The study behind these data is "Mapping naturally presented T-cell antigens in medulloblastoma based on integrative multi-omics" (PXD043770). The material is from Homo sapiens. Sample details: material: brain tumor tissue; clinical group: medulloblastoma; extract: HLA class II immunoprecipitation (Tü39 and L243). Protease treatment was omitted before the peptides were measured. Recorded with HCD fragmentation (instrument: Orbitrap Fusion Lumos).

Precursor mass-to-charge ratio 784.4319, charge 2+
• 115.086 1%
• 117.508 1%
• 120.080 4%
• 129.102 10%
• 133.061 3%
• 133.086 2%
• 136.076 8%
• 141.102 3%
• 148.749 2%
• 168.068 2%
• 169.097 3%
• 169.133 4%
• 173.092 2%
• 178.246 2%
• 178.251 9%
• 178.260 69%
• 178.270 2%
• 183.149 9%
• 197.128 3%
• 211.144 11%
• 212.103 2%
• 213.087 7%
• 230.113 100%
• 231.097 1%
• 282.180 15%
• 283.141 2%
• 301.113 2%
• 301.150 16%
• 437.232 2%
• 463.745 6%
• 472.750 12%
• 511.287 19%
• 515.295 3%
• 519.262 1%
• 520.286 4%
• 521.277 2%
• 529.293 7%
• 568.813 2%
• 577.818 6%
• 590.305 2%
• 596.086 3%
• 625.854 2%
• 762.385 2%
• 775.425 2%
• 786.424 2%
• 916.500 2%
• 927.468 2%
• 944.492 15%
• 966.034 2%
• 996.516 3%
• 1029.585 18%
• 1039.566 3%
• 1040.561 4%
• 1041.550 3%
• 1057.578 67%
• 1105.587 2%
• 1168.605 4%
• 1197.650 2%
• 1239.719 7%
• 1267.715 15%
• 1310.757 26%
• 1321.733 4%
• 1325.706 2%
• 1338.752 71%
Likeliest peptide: QFSRAPVSALPLAPN
Match confidence: 99%
Elemental formula: C71H114N20O20 | Theoretical neutral mass: 1566.8518 Da | Precursor error: -1.6 ppm | Explained intensity: 77% | Cleavages seen: 10 of 14 | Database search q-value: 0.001 | Source protein: Syntaxin-5 (STX5, Q13190) | Position in protein: 210-224 | Organism: Homo sapiens | Residues whose order the peaks leave open: Q1-R4, P6-V7
What each peak is:
imm(F): 120.080
y1: 133.061
int(AP-CO): 141.102
int(AP): 169.097
int(PV-CO): 169.133
int(LP-CO): 183.149
int(PV): 197.128
int(LP): 211.144
y2-H2O: 212.103
y2-NH3: 213.087
y2: 230.113
int(ALP): 282.180
y3-H2O: 283.141
y3: 301.150
b8++: 437.232
b9-H2O++: 463.745
b9++: 472.750
y5: 511.287
b4: 519.262
b10-H2O++: 520.286
b10++: 529.293
b11-H2O++: 568.813
b11++: 577.818
b5: 590.305
precursor-H2O++: 775.425
b7: 786.424
a9: 916.500
b9-NH3: 927.468
b9: 944.492
a10: 1029.585
b10-H2O: 1039.566
b10-NH3: 1040.561
b10: 1057.578
a12: 1239.719
b12: 1267.715
a13: 1310.757
b13-NH3: 1321.733
b13: 1338.752